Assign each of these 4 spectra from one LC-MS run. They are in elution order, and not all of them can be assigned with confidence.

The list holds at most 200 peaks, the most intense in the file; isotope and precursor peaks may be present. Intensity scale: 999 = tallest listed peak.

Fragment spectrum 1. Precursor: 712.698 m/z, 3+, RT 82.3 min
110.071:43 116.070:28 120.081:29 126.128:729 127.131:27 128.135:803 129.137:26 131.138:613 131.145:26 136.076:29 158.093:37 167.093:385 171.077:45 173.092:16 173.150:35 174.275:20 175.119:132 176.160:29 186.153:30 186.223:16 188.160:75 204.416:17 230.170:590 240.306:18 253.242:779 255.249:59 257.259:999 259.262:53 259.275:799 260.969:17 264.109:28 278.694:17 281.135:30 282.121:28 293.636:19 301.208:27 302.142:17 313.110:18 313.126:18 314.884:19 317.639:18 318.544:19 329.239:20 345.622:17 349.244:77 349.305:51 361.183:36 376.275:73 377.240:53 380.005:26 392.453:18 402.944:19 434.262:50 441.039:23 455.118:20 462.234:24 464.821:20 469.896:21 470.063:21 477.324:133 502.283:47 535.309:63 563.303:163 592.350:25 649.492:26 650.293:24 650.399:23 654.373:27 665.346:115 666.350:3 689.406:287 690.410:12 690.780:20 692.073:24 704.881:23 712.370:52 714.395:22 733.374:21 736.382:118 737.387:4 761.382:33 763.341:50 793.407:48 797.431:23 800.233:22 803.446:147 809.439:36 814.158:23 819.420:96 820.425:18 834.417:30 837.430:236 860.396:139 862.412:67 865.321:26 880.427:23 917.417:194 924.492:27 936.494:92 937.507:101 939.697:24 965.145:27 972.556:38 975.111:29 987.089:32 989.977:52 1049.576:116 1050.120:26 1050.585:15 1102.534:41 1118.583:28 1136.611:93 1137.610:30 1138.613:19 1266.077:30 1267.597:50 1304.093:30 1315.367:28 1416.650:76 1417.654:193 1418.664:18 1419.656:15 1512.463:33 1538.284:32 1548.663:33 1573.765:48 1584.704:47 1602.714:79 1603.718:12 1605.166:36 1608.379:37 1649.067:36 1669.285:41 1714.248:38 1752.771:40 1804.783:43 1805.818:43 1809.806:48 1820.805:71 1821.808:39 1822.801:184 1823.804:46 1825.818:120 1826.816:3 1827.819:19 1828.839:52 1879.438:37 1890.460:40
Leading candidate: [TMT6plex]-FGEP[Oxidation]GEK[TMT6plex]GPP[Oxidation]GMTGER
Chance of being right: 35%
Not ruled out: another sequence or form (65%)
Peak labels: 128.135 reporter, 126.128 reporter, 131.138 reporter, 230.170 intact tag, 917.417 y9, 563.303 b3, 860.396 y8, 175.119 y1, 349.244 a1, 862.412 b6, 535.309 a3, 377.240 b1, 434.262 b2, 763.341 y7, 158.093 y1-NH3, 361.183 y3, 834.417 a6, 120.081 imm F, 127.131 reporter, 131.145 reporter, 129.137 reporter, 462.234 y4, 650.293 y6, 880.427 y15^2+, 733.374 b5

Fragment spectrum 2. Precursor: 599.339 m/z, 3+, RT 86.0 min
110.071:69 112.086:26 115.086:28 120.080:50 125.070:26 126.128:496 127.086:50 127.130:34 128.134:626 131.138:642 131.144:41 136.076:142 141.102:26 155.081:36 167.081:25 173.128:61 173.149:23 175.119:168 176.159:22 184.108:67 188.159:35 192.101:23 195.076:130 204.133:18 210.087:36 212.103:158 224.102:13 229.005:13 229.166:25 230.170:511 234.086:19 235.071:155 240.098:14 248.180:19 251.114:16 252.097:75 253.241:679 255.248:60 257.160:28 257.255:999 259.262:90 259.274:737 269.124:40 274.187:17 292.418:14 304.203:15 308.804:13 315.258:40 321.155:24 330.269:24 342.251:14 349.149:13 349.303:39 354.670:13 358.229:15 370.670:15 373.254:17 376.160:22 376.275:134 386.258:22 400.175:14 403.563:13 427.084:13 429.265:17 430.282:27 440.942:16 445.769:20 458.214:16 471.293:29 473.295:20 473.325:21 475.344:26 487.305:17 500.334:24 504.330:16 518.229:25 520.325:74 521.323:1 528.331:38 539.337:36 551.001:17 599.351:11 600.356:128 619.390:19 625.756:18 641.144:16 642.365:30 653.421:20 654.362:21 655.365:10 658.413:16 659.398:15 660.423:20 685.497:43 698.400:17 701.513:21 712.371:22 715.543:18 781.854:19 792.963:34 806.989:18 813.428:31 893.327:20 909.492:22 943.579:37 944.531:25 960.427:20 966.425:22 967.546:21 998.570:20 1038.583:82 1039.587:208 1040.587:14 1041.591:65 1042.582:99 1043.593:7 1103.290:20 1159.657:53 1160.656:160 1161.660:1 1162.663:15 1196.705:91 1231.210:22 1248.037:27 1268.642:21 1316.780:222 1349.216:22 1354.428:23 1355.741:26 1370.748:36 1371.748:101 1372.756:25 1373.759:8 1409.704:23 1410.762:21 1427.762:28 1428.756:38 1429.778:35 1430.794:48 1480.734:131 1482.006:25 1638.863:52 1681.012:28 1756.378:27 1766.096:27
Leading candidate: NPGPNPNEK[TMT6plex]VFVVR
Chance of being right: 85%
Not ruled out: another sequence or form (15%)
Peak labels: 131.138 reporter, 128.134 reporter, 230.170 intact tag, 126.128 reporter, 1316.780 y9, 175.119 y1, 212.103 b2, 195.076 b2-NH3, 252.097 b3-NH3, 520.325 y4, 184.108 a2, 120.080 imm F, 131.144 reporter, 269.124 b3, 127.130 reporter, 792.963 y12^2+, 257.160 y2-NH3, 112.086 imm R-NH3, 712.371 b11^2+, 619.390 y5, 373.254 y3, 274.187 y2, 251.114 b3-H2O, 349.149 b4-NH3, 521.323 y4 iso1

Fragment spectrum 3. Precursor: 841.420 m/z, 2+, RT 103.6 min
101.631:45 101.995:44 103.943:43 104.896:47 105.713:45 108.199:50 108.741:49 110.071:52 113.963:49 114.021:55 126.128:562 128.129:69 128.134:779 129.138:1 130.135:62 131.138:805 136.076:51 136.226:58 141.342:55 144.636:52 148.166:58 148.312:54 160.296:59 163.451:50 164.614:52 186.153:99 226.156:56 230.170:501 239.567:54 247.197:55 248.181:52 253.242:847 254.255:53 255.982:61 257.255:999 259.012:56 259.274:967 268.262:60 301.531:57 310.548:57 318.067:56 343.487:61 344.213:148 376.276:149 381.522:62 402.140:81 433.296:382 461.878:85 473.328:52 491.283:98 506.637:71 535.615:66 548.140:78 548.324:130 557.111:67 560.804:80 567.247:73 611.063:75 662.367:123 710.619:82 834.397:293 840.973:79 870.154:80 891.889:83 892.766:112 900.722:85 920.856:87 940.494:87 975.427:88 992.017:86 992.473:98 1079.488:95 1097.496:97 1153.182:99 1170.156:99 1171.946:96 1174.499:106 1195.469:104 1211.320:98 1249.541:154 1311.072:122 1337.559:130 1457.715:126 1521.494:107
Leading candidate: [TMT6plex]-NFNNDWNN[Deamidated]GK[TMT6plex]
Chance of being right: 99%
Peak labels: 131.138 reporter, 128.134 reporter, 126.128 reporter, 230.170 intact tag, 433.296 y2, 834.397 b5, 1249.541 b8, 376.276 y1, 344.213 b1, 548.324 y3, 662.367 y4, 491.283 b2, 128.129 reporter, 130.135 reporter, 129.138 reporter

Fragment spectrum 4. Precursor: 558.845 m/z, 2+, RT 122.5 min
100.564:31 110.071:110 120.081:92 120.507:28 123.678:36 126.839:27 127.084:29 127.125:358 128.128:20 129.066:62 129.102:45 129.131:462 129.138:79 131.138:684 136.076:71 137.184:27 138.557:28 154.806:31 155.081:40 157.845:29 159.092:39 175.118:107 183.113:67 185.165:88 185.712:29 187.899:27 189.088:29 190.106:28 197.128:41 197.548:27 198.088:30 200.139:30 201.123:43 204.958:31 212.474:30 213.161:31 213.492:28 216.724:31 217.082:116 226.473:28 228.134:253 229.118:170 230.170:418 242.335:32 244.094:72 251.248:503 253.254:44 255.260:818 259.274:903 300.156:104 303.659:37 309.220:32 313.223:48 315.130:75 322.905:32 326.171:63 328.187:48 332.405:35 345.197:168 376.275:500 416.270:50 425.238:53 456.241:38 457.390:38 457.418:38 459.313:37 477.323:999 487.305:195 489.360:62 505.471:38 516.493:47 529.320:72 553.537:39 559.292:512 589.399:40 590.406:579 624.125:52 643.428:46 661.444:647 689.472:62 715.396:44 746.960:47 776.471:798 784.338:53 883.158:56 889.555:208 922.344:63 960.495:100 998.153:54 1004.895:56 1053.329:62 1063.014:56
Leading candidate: AGVLDALTK[TMT6plex]
Chance of being right: 99%
Peak labels: 477.323 y2, 776.471 y5, 131.138 reporter, 661.444 y4, 590.406 y3, 376.275 y1, 129.131 reporter, 230.170 intact tag, 127.125 reporter, 228.134 b3, 889.555 y6, 300.156 int LDA, 129.138 reporter, 328.187 int VLD, 643.428 y4-H2O, 456.241 b5, 459.313 y2-H2O, 200.139 a3, 128.128 reporter

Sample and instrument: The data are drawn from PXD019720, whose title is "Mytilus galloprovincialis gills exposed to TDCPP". The analysed material came from Mytilus galloprovincialis. Digestion was done with trypsin. Data acquired on LTQ Orbitrap Elite.